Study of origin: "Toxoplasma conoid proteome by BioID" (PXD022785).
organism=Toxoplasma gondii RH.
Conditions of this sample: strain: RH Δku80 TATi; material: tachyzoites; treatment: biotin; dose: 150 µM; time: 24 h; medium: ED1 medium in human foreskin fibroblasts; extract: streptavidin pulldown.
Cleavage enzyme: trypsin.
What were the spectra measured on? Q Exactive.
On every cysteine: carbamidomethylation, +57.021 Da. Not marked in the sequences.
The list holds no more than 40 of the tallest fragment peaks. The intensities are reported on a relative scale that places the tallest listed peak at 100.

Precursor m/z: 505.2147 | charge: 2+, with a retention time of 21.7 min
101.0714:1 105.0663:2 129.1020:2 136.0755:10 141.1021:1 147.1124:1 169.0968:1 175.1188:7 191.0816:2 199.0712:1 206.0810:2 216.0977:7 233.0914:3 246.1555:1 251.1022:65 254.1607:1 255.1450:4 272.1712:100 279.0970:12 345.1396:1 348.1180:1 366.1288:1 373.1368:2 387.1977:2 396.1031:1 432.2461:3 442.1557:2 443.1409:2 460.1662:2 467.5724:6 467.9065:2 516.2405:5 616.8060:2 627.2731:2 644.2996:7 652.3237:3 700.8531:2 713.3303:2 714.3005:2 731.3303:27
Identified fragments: y1 +R at 175.1188; y2 +P at 272.1712; y3 +D at 387.1977; y4 +E at 516.2405; y5 +Q at 644.2996; y6 +S at 731.3303; b2 +DY at 279.0970; b3 +S at 366.1288; y2-H2O at 254.1607; y2-NH3 at 255.1450; y5-NH3 at 627.2731; y6-NH3 at 714.3005; b3-H2O at 348.1180; a2 at 251.1022; internal SQ at 216.0977; internal SQE at 345.1396; internal QED at 373.1368; internal SQED at 460.1662; imm(Q) at 101.0714; imm(Y) at 136.0755
Interpretation: DYSQEDPR
Match probability: 99%
Modifications: none | Chemical formula: C41H60N12O18 | Matched intensity: 85% | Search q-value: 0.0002 | Precursor neutral mass: 1008.415 Da | Stretches of unproven order: D1-Y2